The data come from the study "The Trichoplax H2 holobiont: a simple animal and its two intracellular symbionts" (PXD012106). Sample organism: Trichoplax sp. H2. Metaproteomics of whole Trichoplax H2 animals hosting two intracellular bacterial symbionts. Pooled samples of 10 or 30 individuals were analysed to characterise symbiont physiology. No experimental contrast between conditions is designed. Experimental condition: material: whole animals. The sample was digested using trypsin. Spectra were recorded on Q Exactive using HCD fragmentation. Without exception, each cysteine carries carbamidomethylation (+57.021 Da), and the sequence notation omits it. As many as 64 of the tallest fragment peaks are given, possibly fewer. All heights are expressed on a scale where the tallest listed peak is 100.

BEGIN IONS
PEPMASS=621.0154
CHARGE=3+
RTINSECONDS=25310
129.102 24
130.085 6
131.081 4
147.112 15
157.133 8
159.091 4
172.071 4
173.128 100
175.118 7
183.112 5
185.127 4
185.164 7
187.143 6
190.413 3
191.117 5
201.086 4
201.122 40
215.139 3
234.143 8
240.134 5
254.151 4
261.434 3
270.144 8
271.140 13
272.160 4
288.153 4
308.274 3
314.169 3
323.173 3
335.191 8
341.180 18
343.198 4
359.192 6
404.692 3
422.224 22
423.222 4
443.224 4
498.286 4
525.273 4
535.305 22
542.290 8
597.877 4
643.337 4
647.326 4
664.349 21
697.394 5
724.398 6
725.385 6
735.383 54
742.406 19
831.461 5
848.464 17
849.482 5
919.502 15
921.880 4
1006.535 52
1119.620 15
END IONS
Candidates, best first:
1. SLSALGNVISALAELSTSK (99%)
Chemical formula: C80H141N21O29
Calculated mass: 1860.0204 Da
Explained intensity: 84%
Backbone bonds with an ion: 15 of 18
Order not shown by the fragments: S1-L2, L5-N7
Fragment assignments: a(2) 173.128; y(7) 735.383; y(10) 1006.535; b(2) 201.122; y(1)-H2O 129.102; y(5) 535.305; y(4) 422.224; y(6) 664.349; b(8) 742.406; b(4)-H2O 341.180; y(8) 848.464; y(11) 1119.620; y(9) 919.502; y(1) 147.112; int(GNV) 271.140; b(3)-H2O 270.144; y(2) 234.143; y(3) 335.191; int(AL-CO) 157.133; b(8)-NH3 725.385; b(8)-H2O 724.398; b(4) 359.192; y(1)-NH3 130.085; b(2)-H2O 183.112; int(AL) 185.127; b(7) 643.337; int(AE) 201.086; int(GN) 172.071; b(3) 288.153; int(LSA-H2O) 254.151; y(6)-NH3 647.326; int(SALA) 343.198; int(LSA) 272.160; int(LAE) 314.169